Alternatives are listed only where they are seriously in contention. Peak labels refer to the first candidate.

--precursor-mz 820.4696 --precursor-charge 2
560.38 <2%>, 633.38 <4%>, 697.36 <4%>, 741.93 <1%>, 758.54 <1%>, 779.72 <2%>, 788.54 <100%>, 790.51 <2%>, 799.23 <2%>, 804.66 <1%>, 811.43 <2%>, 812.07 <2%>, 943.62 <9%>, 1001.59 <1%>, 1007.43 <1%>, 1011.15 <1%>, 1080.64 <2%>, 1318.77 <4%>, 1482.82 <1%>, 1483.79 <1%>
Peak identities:
697.36  y5
943.62  b4
1318.77  b7
Match: (+229.16)-K(+229.16)LQDVFEM(+15.99)R (confidence 90%)
Molecular formula: C67[13C]8H124N16[15N]2O20S
Intensity explained: 12%
Bond coverage: 2 of 8
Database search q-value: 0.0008
Residues the ladder does not order: K1-D4, V5-E7, M8-R9

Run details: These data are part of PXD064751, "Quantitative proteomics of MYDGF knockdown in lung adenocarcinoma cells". The analysed material came from Homo sapiens. Proteolytic enzyme: trypsin. MS2 spectra: CID, acquired on Orbitrap Fusion Lumos. Low-resolution MS/MS; allow 0.5 m/z on fragment masses.